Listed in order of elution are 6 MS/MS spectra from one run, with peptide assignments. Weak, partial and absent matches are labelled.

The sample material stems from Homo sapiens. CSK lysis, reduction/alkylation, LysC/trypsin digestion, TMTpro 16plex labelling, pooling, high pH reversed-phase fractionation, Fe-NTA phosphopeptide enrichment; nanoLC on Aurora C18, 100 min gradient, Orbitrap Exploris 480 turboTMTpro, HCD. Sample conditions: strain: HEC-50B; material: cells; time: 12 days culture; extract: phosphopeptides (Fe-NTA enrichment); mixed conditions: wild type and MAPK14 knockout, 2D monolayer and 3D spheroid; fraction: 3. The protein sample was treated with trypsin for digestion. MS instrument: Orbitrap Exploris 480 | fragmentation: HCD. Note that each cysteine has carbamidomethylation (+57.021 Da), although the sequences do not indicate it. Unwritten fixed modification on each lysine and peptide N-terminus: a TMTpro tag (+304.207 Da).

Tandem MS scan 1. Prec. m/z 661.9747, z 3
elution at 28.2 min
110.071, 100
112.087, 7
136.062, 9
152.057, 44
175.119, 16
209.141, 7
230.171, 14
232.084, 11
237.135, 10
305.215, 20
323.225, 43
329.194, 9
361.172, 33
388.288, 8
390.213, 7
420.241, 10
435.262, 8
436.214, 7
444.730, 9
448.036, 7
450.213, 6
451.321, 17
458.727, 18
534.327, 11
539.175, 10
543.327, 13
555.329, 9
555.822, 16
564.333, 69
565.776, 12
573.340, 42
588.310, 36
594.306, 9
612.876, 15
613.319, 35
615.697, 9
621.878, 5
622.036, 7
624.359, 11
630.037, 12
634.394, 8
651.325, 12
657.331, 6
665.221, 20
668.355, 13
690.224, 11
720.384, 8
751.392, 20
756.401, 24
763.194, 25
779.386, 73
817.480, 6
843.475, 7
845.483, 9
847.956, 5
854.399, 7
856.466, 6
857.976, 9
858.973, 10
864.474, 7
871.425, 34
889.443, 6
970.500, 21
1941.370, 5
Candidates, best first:
#1 DSSGQHVDVS[Phospho]PTSQR [confident, 99%]
Monoisotopic mass: 1982.9020 Da
Share of listed intensity explained: 40%
Backbone bonds with an ion: 9 of 14
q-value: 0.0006
Protein match: Aconitate hydratase, mitochondrial (ACO2, Q99798)
Species: Homo sapiens
Precursor neutral mass: 1982.902 Da
Interpreted peaks:
imm. H: 110.071
imm. R-NH3: 112.087
y1+: 175.119
cleaved tag: 305.215
y3+: 390.213
b1+: 420.241
y8-H3PO4++: 436.214
b6-NH3++: 450.213
b6++: 458.727
b8++: 565.776
y5+: 588.310
b3+: 594.306
b4+: 651.325
y6-H3PO4+: 657.331
a5+: 751.392
y7-H3PO4+: 756.401
b5+: 779.386
y8-H3PO4+: 871.425
y9-H3PO4+: 970.500

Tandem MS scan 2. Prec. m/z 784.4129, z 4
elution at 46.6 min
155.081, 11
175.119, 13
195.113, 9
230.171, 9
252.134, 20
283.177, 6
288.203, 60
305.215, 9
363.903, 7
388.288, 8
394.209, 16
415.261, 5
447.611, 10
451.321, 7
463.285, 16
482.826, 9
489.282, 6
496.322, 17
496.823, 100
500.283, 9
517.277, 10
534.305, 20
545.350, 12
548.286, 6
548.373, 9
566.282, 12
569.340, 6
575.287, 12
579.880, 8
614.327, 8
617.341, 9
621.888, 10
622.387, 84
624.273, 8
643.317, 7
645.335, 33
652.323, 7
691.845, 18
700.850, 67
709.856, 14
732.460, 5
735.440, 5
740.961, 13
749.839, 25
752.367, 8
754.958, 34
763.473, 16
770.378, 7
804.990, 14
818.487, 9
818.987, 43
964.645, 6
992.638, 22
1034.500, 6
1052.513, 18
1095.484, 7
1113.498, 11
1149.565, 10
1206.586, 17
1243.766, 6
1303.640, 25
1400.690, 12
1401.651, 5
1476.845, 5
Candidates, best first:
#1 GTPKPPGPPAQPPGPPNAS[Phospho]SNPDLR [tentative, 55%]
#2 GTPKPPGPPAQPPGPPNASS[Phospho]NPDLR [tentative, 45%]
Localization is not certain.
Protein match: Misshapen-like kinase 1 (MINK1, Q8N4C8)
Species: Homo sapiens
Precursor neutral mass: 3133.622 Da
Interpreted peaks under the best match:
int(PG): 155.081
y1+: 175.119
int(PP): 195.113
int(PPG): 252.134
y2+: 288.203
cleaved tag: 305.215
int(PPAQ): 394.209
b2+: 463.285
b4++: 496.823
y4+: 500.283
int(PPGPPA): 517.277
b5++: 545.350
int(PGPPAQ): 548.286
y11-H3PO4++: 575.287
y5+: 614.327
b7++: 622.387
y11++: 624.273
y13-H3PO4++: 652.323
y14-H3PO4++: 700.850
y14++: 749.839
b10++: 754.958
y7-H3PO4+: 770.378
b11++: 818.987
a4+: 964.645
b4+: 992.638
y10-H3PO4+: 1052.513
y11-H3PO4+: 1149.565
y12-H3PO4+: 1206.586
b7+: 1243.766
y13-H3PO4+: 1303.640
y14-H3PO4+: 1400.690

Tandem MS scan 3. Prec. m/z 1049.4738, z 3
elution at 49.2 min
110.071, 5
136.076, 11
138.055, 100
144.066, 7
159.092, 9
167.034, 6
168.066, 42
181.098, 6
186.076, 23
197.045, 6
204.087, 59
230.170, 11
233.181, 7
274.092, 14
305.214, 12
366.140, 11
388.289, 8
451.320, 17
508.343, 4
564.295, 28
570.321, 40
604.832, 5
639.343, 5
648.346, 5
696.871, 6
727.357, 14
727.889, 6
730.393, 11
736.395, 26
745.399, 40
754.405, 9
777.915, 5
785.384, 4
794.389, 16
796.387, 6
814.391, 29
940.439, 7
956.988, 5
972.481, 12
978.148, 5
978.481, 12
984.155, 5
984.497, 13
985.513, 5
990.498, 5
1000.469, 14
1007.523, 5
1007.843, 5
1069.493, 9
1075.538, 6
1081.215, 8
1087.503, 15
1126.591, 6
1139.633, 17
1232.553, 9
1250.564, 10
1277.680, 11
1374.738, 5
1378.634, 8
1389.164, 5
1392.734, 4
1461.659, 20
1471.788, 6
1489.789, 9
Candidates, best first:
#1 GSDYSWSYQT[Phospho]PPSS[Phospho]PSSSSSRK [confident, 98%]
Monoisotopic mass: 3145.3928 Da
Share of listed intensity explained: 43%
Backbone bonds with an ion: 10 of 21
Protein match: Protein MTSS 2 (MTSS2, Q765P7)
Species: Homo sapiens
Precursor neutral mass: 3145.400 Da
Interpreted peaks:
imm. Y: 136.076
imm. W: 159.092
cleaved tag: 305.214
y1+: 451.320
b3+: 564.295
y8++: 570.321
y9-H3PO4++: 604.832
y10-H3PO4++: 648.346
y11-H3PO4++: 696.871
b4+: 727.357
y12-H3PO4++: 745.399
y12-H2O++: 785.384
y12++: 794.389
b5-H2O+: 796.387
b5+: 814.391
a6+: 972.481
b6+: 1000.469
b7-H2O+: 1069.493
b7+: 1087.503
y8+: 1139.633
b8-H2O+: 1232.553
b8+: 1250.564
b9+: 1378.634
y11-H3PO4+: 1392.734
b10-H3PO4+: 1461.659
y12-H3PO4+: 1489.789

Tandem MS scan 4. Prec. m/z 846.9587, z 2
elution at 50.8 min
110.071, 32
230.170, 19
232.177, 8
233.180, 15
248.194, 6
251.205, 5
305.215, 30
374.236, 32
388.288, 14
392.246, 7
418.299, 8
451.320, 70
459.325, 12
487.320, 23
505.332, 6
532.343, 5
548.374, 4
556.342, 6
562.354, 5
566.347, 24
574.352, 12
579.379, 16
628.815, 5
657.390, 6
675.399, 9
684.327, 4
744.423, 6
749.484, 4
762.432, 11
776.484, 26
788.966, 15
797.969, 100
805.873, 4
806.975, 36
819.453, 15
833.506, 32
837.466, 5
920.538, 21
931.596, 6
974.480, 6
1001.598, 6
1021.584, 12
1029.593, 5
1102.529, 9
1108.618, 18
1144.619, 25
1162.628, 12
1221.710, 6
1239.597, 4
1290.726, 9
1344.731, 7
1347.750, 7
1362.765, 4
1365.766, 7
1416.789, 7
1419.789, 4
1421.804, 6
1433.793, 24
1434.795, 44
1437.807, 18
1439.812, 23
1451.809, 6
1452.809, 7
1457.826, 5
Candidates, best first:
#1 S[Phospho]ISTSGPLDK [leaning, 75%]
#2 SIS[Phospho]TSGPLDK [doubtful, 25%]
Localization is not certain.
Protein match: C-myc promoter-binding protein (DENND4A, Q7Z401)
Species: Homo sapiens
Precursor neutral mass: 1691.903 Da
Interpreted peaks under the best match:
cleaved tag: 305.215
y1+: 451.320
b2-H3PO4+: 487.320
y2+: 566.347
b3-H3PO4+: 574.352
b4-H3PO4+: 675.399
b5-H3PO4+: 762.432
y4+: 776.484
parent-H3PO4++: 797.969
b6-H3PO4+: 819.453
y5+: 833.506
y6+: 920.538
y7+: 1021.584
b8-H3PO4+: 1029.593
y8+: 1108.618
b9-H3PO4+: 1144.619
y9+: 1221.710

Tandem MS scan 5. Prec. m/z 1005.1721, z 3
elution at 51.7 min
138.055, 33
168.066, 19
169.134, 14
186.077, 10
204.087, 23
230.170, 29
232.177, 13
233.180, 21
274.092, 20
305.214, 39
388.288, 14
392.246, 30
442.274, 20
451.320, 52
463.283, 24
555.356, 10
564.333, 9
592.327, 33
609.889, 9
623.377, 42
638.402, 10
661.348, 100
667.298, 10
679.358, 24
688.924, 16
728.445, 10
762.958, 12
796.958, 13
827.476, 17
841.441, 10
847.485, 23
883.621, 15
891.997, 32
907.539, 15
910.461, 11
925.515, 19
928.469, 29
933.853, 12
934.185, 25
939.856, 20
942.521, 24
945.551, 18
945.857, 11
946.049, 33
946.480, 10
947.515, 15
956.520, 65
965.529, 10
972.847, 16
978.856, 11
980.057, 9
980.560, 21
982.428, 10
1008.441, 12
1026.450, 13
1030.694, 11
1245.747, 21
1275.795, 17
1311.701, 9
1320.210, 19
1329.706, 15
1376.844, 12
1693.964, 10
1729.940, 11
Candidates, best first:
#1 SAESPT[Phospho]S[Phospho]PVTSETGSTFKK [leaning, 70%]
#2 SAES[Phospho]PTS[Phospho]PVTSETGSTFKK [doubtful, 30%]
Localization is not certain.
Protein match: A-kinase anchor protein 12 (AKAP12, Q02952)
Species: Homo sapiens
Precursor neutral mass: 3012.494 Da
Interpreted peaks under the best match:
cleaved tag: 305.214
b1+: 392.246
y1+: 451.320
b2+: 463.283
a3+: 564.333
b3+: 592.327
y5++: 609.889
y6++: 638.402
b4-H2O+: 661.348
b4+: 679.358
y7++: 688.924
y9++: 796.958
y10++: 847.485
y2+: 883.621
y12++: 945.551
y12++ isotope: 946.049
y13-H3PO4++: 980.057
y13-H3PO4++ isotope: 980.560
b7-H3PO4+: 1026.450
y3+: 1030.694
y6+: 1275.795
y7+: 1376.844
y10+: 1693.964

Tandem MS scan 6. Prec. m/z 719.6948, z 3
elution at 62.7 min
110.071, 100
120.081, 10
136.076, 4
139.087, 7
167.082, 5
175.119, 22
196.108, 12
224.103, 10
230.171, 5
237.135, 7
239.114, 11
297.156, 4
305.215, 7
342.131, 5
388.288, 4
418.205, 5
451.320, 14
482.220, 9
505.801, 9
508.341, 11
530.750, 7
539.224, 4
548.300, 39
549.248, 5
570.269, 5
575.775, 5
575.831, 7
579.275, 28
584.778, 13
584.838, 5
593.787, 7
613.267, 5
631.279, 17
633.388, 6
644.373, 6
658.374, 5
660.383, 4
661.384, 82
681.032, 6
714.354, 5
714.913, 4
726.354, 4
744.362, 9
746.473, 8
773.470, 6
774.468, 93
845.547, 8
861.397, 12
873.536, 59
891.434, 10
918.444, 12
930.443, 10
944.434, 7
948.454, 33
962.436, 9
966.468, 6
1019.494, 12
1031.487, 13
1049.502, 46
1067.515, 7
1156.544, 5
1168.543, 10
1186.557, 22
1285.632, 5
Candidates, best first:
#1 GGELLVHTGFLGSS[Phospho]QDR [tentative, 60%]
#2 GGELLVHTGFLGS[Phospho]SQDR [doubtful, 35%]
Localization is not certain.
Protein match: Type-1 angiotensin II receptor-associated protein (AGTRAP, Q6RW13)
Species: Homo sapiens
Precursor neutral mass: 2156.063 Da
Interpreted peaks under the best match:
imm. H: 110.071
imm. F: 120.081
y1+: 175.119
int(VH): 237.135
int(HT): 239.114
cleaved tag: 305.215
y3+: 418.205
b7++: 505.801
b3+: 548.300
b9-H2O++: 575.831
b9++: 584.838
y11-H3PO4++: 593.787
y6-H3PO4+: 631.279
a4+: 633.388
b10++: 658.374
b4+: 661.384
b11++: 714.913
y7-H3PO4+: 744.362
a5+: 746.473
b5+: 774.468
a6+: 845.547
y15-NH3++: 861.397
b6+: 873.536
y8-H3PO4+: 891.434
y9-H3PO4+: 948.454
y10-H3PO4+: 1049.502
y11-H3PO4+: 1186.557
y12-H3PO4+: 1285.632